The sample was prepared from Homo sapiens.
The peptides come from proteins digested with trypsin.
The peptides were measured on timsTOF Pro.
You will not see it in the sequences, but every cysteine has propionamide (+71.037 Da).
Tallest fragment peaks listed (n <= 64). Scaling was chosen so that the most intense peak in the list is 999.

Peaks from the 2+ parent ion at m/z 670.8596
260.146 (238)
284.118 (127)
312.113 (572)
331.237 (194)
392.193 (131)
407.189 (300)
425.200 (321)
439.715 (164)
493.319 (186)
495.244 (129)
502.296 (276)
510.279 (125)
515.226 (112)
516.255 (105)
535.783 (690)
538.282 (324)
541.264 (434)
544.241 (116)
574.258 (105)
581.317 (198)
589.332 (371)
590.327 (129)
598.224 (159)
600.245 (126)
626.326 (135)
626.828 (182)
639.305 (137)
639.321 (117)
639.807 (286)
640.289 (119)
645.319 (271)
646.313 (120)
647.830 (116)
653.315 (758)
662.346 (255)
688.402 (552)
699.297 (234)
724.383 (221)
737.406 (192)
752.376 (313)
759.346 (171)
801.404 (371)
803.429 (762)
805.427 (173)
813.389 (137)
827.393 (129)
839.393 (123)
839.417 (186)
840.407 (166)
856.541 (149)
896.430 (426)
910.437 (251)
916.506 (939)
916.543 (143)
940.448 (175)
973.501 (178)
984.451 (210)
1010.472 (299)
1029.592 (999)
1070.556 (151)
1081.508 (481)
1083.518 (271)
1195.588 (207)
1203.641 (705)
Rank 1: HCILDVSGNAIK - firm, 99%
PTMs: only the fixed ones
Elemental formula: C57H97N17O18S
Calculated mass: 1339.6918 Da
Explained intensity: 57%
Cleavages seen: 10 of 11
Precursor neutral mass: 1339.705 Da
Order not shown by the fragments: I11-K12
Fragment annotation:
y10 1029.592
y9 916.506
y8 803.429
b5 653.315
y11 1203.641
b2 312.113
y7 688.402
b10 1081.508
b10++ 541.264
b8 896.430
y6 589.332
b4 538.282
b3 425.200
b6 752.376
b3-H2O 407.189
b9 1010.472
y5 502.296
precursor-NH3++ 662.346
a6 724.383
y3 331.237
b7 839.417
b8-H2O++ 439.715
a2 284.118